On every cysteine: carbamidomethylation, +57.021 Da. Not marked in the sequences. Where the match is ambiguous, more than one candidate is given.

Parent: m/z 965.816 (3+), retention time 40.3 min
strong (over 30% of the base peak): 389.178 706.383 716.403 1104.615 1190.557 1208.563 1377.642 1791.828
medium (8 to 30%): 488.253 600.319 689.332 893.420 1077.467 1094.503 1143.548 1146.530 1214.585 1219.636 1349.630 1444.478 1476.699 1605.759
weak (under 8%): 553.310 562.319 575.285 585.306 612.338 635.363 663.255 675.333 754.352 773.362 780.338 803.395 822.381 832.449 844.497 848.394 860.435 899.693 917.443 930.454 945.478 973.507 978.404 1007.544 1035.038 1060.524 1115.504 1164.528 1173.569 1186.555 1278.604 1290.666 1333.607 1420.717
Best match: VNDLGFDRPEAYVEADPYKPGPGYLL
Estimated confidence: highly likely
PTMs: none | Molecular formula: C134H195N31O41 | Monoisotopic mass: 2894.4127 Da | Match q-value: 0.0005 | Neutral mass: 2894.426 Da
Peaks accounted for: {"b16+": 1791.828, "y10+": 1104.615, "y7+": 716.403, "y21-NH3++": 1190.557, "b12+": 1377.642, "b13+": 1476.699, "b11+": 1214.585, "b14+": 1605.759, "y11+": 1219.636, "b10+": 1143.548, "b12++": 689.332, "b14++": 803.395, "y8+": 844.497, "y12+": 1290.666, "b8+": 917.443, "int PGPGYL": 585.306, "y5+": 562.319, "y9+": 1007.544}

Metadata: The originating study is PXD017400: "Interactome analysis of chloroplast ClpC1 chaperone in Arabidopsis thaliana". The sample derives from Arabidopsis thaliana. Sample conditions: material: rosette leaf, StrepTactin affinity eluate. The enzyme used for digestion was trypsin. Instrument: Q Exactive.